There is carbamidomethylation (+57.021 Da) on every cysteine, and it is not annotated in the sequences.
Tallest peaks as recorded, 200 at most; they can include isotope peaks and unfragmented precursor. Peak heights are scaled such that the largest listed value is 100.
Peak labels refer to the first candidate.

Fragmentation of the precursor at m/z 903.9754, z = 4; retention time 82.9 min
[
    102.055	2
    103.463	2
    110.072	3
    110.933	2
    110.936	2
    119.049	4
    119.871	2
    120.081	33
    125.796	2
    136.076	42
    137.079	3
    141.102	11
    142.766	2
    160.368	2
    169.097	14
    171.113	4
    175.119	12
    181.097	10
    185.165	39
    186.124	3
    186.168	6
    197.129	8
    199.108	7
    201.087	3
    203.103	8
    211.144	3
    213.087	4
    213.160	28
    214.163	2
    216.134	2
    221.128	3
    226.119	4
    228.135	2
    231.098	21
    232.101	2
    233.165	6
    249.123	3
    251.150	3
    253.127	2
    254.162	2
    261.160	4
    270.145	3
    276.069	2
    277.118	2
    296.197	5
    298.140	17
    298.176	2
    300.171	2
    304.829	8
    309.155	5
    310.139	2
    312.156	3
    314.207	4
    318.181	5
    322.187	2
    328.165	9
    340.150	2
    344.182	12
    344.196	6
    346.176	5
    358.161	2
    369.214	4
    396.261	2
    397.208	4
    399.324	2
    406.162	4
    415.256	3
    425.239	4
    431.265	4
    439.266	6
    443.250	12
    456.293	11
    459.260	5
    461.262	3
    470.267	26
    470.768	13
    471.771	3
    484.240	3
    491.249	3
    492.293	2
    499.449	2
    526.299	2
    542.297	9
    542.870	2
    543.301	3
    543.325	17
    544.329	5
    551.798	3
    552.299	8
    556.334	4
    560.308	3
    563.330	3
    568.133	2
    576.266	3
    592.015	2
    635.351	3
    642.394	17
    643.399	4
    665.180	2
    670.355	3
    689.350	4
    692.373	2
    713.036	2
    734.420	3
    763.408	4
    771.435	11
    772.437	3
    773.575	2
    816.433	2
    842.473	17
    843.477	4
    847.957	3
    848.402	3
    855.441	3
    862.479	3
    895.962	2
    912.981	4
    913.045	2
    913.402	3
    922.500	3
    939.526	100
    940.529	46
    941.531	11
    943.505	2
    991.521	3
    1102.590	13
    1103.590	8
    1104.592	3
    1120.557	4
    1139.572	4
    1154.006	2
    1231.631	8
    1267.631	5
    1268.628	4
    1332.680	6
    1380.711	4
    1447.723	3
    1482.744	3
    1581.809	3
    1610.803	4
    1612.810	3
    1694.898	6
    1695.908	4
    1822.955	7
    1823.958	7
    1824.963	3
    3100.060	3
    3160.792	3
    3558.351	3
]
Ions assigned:
175.119 → y1
456.293 → y4
543.325 → y5
642.394 → y6
771.435 → y7
842.473 → y8
939.526 → y9
470.267 → y9^2+
1102.590 → y10
551.798 → y10^2+
1231.631 → y11
1332.680 → y12
895.962 → y16^2+
213.160 → b2
314.207 → b3
443.250 → b4
556.334 → b5
1581.809 → b14
1694.898 → b15
847.957 → b15^2+
1822.955 → b16
439.266 → y4-NH3
526.299 → y5-NH3
922.500 → y9-NH3
461.262 → y9-H2O^2+
296.197 → b3-H2O
425.239 → b4-H2O
185.165 → a2
415.256 → a4
141.102 → internal PA-CO
169.097 → internal PA
171.113 → internal VA
181.097 → internal PT-H2O
199.108 → internal PT
201.087 → internal AE
203.103 → internal TE-CO
211.144 → internal PL
213.087 → internal TE-H2O
221.128 → internal TF-CO
226.119 → internal QP
231.098 → internal TE
233.165 → internal IF-CO
249.123 → internal TF
251.150 → internal HL
261.160 → internal IF
277.118 → internal FE
298.140 → internal PAE
298.176 → internal SPL
322.187 → internal AHL
328.165 → internal PTF-H2O
340.150 → internal EEV-H2O
344.182 → internal TEI
346.176 → internal PTF
358.161 → internal EEV
369.214 → internal SPLA
397.208 → internal PAEV
406.162 → internal FEE
459.260 → internal PTFI
484.240 → internal PAEVS
491.249 → internal TEIF
492.293 → internal HLIQ
560.308 → internal PTFIT
689.350 → internal PTFITE
102.055 → imm. E
110.072 → imm. H
120.081 → imm. F
136.076 → imm. Y
137.079 → imm. Y iso1
186.168 → a2 iso1
214.163 → b2 iso1
232.101 → internal TE iso1
470.768 → y9^2+ iso1
544.329 → y5 iso1
643.399 → y6 iso1
772.437 → y7 iso1
843.477 → y8 iso1
940.529 → y9 iso1
941.531 → y9 iso2
1103.590 → y10 iso1
1104.592 → y10 iso2
1695.908 → b15 iso1
1823.958 → b16 iso1
1824.963 → b16 iso2
Proposed peptides:
* IVTEIFEEVAEAHLIQPTFITEYPAEVSPLAR | firm
Molecular formula: C167H258N38O51
Calculated monoisotopic mass: 3611.8763 Da
Error: -1.1 ppm
Backbone bonds with an ion: 17 of 31
From protein: Lysine--tRNA ligase (lysS, Q8XD57)
Organism: Escherichia coli
Observed mass: 3611.872 Da
Residues the ladder does not order: I1-V2, F6-L14, P17-I20, P29-A31

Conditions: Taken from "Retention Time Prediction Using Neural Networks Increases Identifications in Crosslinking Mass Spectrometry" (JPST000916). Derived from Escherichia coli. Sample details: strain: K-12 BW25113; material: cell lysate (soluble high molecular weight proteome); treatment: crosslinked with disuccinimidyl suberate; extract: SEC fractions pooled, SCX and hSAX fractionation; fraction: SCX 18, hSAX 10. Proteolysis: trypsin. MS instrument: Q Exactive.